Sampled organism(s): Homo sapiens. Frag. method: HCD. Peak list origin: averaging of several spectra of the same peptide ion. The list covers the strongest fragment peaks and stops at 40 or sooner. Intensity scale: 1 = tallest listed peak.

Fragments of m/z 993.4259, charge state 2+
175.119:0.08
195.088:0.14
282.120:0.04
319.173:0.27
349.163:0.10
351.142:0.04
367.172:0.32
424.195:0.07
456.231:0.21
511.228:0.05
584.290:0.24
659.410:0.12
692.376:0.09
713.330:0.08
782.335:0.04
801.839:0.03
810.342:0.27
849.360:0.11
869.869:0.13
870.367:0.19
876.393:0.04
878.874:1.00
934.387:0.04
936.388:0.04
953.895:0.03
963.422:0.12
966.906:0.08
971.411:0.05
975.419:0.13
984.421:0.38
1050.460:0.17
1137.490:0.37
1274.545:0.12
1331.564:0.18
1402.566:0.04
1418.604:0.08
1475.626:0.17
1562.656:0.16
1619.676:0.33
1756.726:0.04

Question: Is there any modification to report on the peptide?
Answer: No.

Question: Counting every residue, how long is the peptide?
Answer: 19 residues long.

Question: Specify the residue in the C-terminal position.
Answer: Arginine, R.

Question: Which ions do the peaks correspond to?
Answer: y17++ = 878.874, prec-H2O++ = 984.421, y10 = 1137.490, y16 = 1619.676, b3 = 367.172, y16++ = 810.342, y3 = 319.173, y5 = 584.290, y4 = 456.231, y17-NH3++ = 870.367, y12 = 1331.564, y9 = 1050.460, y14 = 1475.626, y15 = 1562.656, int HG = 195.088, y17-H2O++ = 869.869, y8 = 963.422, y11 = 1274.545, b9 = 849.360, b3-H2O = 349.163, y1 = 175.119, y13 = 1418.604, y6 = 713.330, b4 = 424.195, b5 = 511.228, y7 = 876.393, b10 = 936.388, int HGS = 282.120, y17 = 1756.726, b14 = 1402.566, y18-NH3++ = 934.387

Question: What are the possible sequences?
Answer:
#1 TQHGSGSGHSSSYEQHGSR | 0.99

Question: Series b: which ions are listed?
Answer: b3, b4, b5, b9, b10 and b14.

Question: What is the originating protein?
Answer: Hornerin (HRNR, Q86YZ3), residues 945 to 963.